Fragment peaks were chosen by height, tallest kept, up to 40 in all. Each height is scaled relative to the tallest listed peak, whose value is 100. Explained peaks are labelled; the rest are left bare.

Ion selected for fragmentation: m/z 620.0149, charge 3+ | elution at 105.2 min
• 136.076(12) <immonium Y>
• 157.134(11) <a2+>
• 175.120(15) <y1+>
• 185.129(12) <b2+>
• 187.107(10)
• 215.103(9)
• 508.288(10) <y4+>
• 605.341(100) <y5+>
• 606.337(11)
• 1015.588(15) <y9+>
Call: LAELSDITPSLLPGYLR
Match probability: 0.90
Mods: none | Formula: C85H140N20O26 | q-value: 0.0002

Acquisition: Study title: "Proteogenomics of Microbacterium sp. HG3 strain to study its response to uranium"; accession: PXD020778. Origin (species): Microbacterium sp. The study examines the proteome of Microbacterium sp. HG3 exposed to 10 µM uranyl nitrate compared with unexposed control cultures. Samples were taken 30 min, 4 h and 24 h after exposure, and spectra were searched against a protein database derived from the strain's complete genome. Experimental condition: strain: HG3. Proteins were cut into peptides with trypsin. The instrument used was Q Exactive HF.